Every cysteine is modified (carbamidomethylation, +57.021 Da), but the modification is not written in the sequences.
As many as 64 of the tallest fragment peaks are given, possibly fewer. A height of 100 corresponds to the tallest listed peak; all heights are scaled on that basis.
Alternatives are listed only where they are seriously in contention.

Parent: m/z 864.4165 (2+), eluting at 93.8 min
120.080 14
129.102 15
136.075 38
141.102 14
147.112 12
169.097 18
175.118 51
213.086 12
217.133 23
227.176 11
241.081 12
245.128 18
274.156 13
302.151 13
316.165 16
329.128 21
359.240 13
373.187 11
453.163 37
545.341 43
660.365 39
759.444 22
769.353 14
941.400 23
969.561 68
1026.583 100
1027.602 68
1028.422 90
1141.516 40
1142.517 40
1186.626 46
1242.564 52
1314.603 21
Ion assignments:
1026.583	y10
969.561	y9
175.118	y1
1186.626	y11
545.341	y5
660.365	y6
453.163	b4-H2O
759.444	y7
329.128	int(PAC)
169.097	int(PA)
141.102	int(PA-CO)
359.240	y3
241.081	b2-H2O
213.086	int(DP)
Match: EEDPACGPLVDSVALR
Estimated confidence: firm
Precursor error: -0.7 ppm
Bond coverage: 8 of 15
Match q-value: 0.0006
Neutral mass: 1726.818 Da
Order not fixed by the main ion series: E1-A5, P8-L9, S12-V13, A14-L15

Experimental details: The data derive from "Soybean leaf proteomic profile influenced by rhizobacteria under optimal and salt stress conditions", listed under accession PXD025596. The sample was sourced from Glycine max. Sample conditions: material: leaf; setting: growth chamber, vermiculite; time: 28 days after planting. Enzyme used for proteolysis: trypsin. The instrument was Q Exactive HF.